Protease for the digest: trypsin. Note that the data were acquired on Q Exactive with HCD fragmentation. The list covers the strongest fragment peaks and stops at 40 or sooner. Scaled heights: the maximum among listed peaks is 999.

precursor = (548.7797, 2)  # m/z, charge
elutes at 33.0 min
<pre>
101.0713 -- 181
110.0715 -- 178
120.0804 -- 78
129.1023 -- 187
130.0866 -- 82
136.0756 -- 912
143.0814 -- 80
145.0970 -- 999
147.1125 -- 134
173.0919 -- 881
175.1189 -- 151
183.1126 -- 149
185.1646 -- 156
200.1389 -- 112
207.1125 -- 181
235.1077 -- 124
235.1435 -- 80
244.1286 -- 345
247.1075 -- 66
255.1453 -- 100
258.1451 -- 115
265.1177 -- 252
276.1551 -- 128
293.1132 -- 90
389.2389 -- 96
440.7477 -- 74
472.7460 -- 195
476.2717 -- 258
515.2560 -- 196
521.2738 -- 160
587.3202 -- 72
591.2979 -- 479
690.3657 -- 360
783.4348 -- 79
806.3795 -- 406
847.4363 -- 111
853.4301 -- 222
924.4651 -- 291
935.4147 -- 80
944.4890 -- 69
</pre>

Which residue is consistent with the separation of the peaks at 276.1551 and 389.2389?
The separation is 113.0838, consistent with leucine or isoleucine (L/I) at residue mass 113.0841.

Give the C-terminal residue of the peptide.
That is lysine (K).

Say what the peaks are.
y1-H2O 129.1023, y1-NH3 130.0866, immonium Y 136.0756, int. AA 143.0814, a2 145.0970, y1 147.1125, b2 173.0919, int. AY-CO 207.1125, int. AY 235.1077, b3 244.1286, y2-H2O 258.1451, y2 276.1551, y3 389.2389, y4 476.2717, y5 591.2979, y6 690.3657, y7 853.4301, y8 924.4651

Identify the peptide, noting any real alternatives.
TAAYVN[Deamidated]SIEK
ID confidence: almost certain
Also possible: none close

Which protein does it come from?
Glutamate dehydrogenase, mitochondrial (Gdh, P54385), residues 541 to 550.

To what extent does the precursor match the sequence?
Calculation gives m/z 548.7797, hence an error of 0.0 ppm.

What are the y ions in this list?
y1, y2, y3, y4, y5, y6, y7 and y8.